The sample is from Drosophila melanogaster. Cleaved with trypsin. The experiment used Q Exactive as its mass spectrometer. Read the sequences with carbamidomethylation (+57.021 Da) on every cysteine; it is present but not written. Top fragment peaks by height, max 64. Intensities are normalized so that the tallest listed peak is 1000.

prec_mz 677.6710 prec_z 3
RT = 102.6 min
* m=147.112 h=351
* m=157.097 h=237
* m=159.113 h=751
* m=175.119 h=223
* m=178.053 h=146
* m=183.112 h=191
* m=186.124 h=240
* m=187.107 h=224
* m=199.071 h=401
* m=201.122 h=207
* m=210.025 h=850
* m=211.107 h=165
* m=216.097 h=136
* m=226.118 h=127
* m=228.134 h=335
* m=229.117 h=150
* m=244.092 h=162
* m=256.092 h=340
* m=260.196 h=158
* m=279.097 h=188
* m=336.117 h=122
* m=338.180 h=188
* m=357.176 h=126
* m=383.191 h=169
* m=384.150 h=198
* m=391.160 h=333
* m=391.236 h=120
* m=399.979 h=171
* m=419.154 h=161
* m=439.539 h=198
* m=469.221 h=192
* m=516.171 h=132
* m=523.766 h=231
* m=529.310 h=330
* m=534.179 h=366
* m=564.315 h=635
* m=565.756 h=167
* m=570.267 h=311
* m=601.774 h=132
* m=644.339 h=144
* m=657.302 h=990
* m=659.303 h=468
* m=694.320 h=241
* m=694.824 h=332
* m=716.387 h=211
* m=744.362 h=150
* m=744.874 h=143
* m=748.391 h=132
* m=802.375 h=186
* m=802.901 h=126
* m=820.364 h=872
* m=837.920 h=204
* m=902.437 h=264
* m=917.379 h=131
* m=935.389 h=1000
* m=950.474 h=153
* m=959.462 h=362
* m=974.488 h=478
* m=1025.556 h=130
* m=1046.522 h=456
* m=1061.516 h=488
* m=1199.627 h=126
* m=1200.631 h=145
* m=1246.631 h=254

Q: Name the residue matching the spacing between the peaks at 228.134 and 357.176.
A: They sit 129.042 apart, and that matches glutamate (E) (residue mass 129.043).

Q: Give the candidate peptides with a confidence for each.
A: {"INEADLEGKSPEEVEMLK": 0.99}

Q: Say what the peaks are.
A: y1 +K 147.11; y2 +L 260.20; y3 +M 391.24; y6 +EVE 748.39; y8 +PE 974.49; y9 +S 1061.52; y11 +GK 1246.63; y15++ 837.92; y16++ +E 902.44; y17++ +N 959.46; b2 +IN 228.13; b3 +E 357.18; b2-NH3 211.11